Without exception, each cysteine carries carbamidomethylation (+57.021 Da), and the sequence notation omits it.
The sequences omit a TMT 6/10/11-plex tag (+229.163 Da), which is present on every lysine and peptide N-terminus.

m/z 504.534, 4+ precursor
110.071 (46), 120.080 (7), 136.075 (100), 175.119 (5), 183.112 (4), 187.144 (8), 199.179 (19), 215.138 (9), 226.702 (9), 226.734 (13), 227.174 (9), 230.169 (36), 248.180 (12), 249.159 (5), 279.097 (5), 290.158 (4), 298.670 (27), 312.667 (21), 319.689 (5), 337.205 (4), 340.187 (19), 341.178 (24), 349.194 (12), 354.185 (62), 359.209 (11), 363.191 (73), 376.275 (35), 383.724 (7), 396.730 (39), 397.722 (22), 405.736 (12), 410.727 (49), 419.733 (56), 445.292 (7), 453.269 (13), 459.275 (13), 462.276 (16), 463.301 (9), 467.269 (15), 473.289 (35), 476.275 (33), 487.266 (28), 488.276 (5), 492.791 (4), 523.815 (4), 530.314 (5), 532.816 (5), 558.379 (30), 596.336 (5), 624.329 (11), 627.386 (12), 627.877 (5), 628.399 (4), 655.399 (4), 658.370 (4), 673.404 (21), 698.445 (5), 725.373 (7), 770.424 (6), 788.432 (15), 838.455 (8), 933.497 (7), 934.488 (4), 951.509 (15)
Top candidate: EQHTLIIYDDLS[-18.0106]K - moderate, 70%; else EQHTLIIYDD[-18.0106]LSK - very low, 10%; else none of these - very low, 20%
Too few site-determining ions to place the modification firmly.
Protein: ATP synthase subunit alpha, chloroplastic (atpA, P56757)
Position in protein: 254-266
Measured neutral mass: 2014.107 Da
Peak identities (best match): 376.275 = y1+ | 445.292 = y2+ | 558.379 = y3+ | 673.404 = y4+ | 337.205 = y4++ | 788.432 = y5+ | 359.209 = b1+ | 487.266 = b2+ | 624.329 = b3+ | 312.667 = b3++ | 725.373 = b4+ | 363.191 = b4++ | 838.455 = b5+ | 419.733 = b5++ | 476.275 = b6++ | 532.816 = b7++ | 655.399 = y4-H2O+ | 770.424 = y5-H2O+ | 354.185 = b4-H2O++ | 410.727 = b5-H2O++ | 467.269 = b6-H2O++ | 523.815 = b7-H2O++ | 459.275 = a2+ | 596.336 = a3+ | 183.112 = internal-LS[-18.0106] | 187.144 = internal-TL-CO | 199.179 = internal-LI-CO | 215.138 = internal-TL | 227.174 = internal-LI | 279.097 = internal-YD | 110.071 = imm H | 136.075 = imm Y | 230.169 = cleaved tag | 488.276 = b2+ M+1

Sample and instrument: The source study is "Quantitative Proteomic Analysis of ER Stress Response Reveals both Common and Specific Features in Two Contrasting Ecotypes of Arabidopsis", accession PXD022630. The sample was sourced from Arabidopsis thaliana. Experimental condition: material: whole seedlings. Protease used: trypsin. Run on Q Exactive, fragmented with HCD.